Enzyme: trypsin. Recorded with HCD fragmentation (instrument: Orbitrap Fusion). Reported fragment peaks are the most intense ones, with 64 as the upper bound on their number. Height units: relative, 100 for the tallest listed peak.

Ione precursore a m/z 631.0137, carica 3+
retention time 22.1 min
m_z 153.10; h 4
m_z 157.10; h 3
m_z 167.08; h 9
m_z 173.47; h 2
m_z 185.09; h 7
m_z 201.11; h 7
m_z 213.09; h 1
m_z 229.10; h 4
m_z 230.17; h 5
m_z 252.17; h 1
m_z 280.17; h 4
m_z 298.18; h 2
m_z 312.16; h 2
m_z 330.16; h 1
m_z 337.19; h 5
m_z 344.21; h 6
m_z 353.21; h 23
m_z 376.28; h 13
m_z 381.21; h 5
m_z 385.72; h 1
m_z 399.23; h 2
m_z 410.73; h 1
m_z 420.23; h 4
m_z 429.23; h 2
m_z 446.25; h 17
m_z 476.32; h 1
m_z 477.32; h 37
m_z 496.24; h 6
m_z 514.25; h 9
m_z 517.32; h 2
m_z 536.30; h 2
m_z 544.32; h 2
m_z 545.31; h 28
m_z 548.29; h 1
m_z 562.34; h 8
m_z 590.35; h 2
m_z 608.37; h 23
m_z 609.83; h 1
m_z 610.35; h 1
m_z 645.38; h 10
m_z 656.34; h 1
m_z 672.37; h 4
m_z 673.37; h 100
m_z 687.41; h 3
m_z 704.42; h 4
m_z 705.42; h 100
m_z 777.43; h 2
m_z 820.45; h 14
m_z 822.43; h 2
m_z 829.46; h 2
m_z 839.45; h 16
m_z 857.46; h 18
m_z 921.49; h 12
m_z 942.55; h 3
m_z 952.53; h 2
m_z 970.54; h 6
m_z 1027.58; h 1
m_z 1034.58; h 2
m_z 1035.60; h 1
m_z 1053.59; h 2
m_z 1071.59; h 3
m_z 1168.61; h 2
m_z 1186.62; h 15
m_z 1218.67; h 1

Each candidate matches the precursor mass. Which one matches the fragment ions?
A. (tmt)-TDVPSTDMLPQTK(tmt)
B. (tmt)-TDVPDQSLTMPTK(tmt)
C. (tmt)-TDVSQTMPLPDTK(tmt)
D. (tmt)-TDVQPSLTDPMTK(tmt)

Selected: D, (tmt)-TDVQPSLTDPMTK(tmt). The counts of b and y ions that match are 4 for A, 7 for B, 4 for C and 18 for D.

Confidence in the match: 99%
Assigned peaks: 376.28 y1 +K(tmt), 477.32 y2 +T, 608.37 y3 +M, 705.42 y4 +P, 353.21 y4 2+, 820.45 y5 +D, 410.73 y5 2+, 921.49 y6 +T, 1034.58 y7 +L, 1218.67 y9 +PS, 609.83 y9 2+, 446.25 b2 +(tmt)-TD, 545.31 b3 +V, 673.37 b4 +Q, 857.46 b6 +PS, 970.54 b7 +L, 1071.59 b8 +T, 1186.62 b9 +D, 590.35 y3-H2O, 687.41 y4-H2O, 344.21 y4-H2O 2+, 656.34 b4-NH3, 839.45 b6-H2O, 952.53 b7-H2O, 1053.59 b8-H2O, 1168.61 b9-H2O, 517.32 a3, 645.38 a4, 829.46 a6, 942.55 a7, 157.10 PS-CO internal, 167.08 PS-H2O internal, 185.09 PS internal, 201.11 PM-CO internal, 213.09 DP internal, 229.10 PM internal, 280.17 PSL-H2O internal, 298.18 PSL internal, 399.23 PSLT internal, 514.25 PSLTD internal, 230.17 tag ion